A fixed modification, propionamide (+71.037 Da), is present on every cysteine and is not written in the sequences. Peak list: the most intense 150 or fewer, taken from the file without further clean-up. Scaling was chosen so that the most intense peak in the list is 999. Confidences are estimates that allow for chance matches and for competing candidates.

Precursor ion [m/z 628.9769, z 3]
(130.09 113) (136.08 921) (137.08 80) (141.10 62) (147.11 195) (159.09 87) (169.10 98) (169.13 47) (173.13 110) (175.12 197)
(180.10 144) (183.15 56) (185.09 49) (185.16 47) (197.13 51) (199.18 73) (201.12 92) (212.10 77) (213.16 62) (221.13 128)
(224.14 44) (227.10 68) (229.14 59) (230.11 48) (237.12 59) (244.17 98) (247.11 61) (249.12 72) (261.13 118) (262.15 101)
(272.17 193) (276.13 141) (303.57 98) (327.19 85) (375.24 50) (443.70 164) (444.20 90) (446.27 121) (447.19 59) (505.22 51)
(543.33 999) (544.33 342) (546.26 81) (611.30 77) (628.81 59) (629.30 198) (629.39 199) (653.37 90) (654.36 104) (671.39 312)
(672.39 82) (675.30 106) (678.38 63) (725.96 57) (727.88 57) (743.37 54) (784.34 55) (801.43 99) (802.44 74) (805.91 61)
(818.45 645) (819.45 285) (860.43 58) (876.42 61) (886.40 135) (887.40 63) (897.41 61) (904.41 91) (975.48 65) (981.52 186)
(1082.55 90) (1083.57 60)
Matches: {"LM(+15.99)VDAEQTYFQPAISR": 0.99}
PTMs: oxidation on M2
Precursor mass error: +0.1 ppm
Share of listed intensity explained: 69%
Bond coverage: 12 of 15
Organism: Bos taurus
Measured neutral mass: 1883.909 Da
Stretches of unproven order: L1-M2, V3-A5
Assigned peaks: {"175.12": "y1", "262.15": "y2", "375.24": "y3", "446.27": "y4", "543.33": "y5", "272.17": "y5(2+)", "671.39": "y6", "818.45": "y7", "981.52": "y8", "1082.55": "y9", "261.13": "b2", "546.26": "b5", "675.30": "b6", "904.41": "b8", "653.37": "y6-H2O", "654.36": "y6-NH3", "327.19": "y6-H2O(2+)", "801.43": "y7-NH3", "197.13": "b2-CH4SO", "611.30": "b6-CH4SO", "886.40": "b8-H2O", "876.42": "a8", "141.10": "internal PA-CO", "169.10": "internal PA", "173.13": "internal IS-CO", "201.12": "internal IS", "212.10": "internal QT-H2O", "230.11": "internal QT", "247.11": "internal M(+15.99)V", "276.13": "internal FQ", "136.08": "immonium Y", "137.08": "immonium Y isotope", "544.33": "y5 isotope", "672.39": "y6 isotope", "802.44": "y7-NH3 isotope", "819.45": "y7 isotope", "887.40": "b8-H2O isotope"}

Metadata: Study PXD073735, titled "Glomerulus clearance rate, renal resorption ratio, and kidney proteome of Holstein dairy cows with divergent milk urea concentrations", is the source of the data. The biological material was derived from Bos taurus. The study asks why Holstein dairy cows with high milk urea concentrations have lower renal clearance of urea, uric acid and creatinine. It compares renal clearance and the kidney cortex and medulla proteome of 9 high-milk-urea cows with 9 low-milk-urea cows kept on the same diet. Sample conditions: strain: German Holstein; material: kidney cortex and medulla; medium: total mixed ration, 15% crude protein. Digested with trypsin. Run on Q Exactive HF.